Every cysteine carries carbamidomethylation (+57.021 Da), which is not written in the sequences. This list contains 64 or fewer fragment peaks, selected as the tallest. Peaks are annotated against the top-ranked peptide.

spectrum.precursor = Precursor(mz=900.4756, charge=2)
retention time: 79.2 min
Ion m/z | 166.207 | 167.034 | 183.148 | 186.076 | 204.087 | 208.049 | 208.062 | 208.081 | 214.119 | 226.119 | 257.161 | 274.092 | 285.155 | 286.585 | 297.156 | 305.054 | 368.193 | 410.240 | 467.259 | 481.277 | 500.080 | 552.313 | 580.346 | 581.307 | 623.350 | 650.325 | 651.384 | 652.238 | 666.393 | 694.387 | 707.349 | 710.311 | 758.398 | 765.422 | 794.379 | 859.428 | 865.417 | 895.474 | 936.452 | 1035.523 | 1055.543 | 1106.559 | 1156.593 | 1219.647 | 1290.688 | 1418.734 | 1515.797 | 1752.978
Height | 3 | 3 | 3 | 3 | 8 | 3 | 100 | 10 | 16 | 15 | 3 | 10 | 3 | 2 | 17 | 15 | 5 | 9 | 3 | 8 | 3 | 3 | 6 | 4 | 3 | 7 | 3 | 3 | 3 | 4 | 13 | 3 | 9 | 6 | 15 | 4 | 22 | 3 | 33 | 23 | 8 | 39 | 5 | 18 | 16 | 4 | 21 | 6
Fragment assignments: 1106.559 is y12, 936.452 is y10, 1035.523 is y11, 865.417 is y9, 1515.797 is y16, 1219.647 is y13, 297.156 is internal-APQ, 1290.688 is y14, 214.119 is b3, 794.379 is y8, 226.119 is internal-PQ, 707.349 is y7, 758.398 is y16^2, 410.240 is internal-PQAL, 481.277 is internal-PQALA, 650.325 is y6, 765.422 is b9, 580.346 is internal-PQALAV, 368.193 is internal-APQA, 694.387 is b8, 581.307 is b7, 1418.734 is y15, 666.393 is a8, 257.161 is a4, 285.155 is b4
Match: GGVAPQALAVAASGPGSSFR (confidence 99%)
Modified residues: none
Formula: C78H126N24O25
Monoisotopic mass: 1798.9326 Da
Error: +2.2 ppm
Share of listed intensity explained: 61%
Backbone bonds with an ion: 12 of 19
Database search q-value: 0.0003
Protein match: Pregnancy zone protein (Pzp, Q61838)
Location: 699-718
Organism: Mus musculus
Specificity: one end was not made by the enzyme
Order taken from the database: G1-V3, P15-R20

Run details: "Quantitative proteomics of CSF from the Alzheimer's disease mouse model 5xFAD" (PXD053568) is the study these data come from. The sample was taken from Mus musculus. Recorded for this sample: material: cerebrospinal fluid. The sample was digested using trypsin. Instrument: Q Exactive HF; fragmentation: HCD.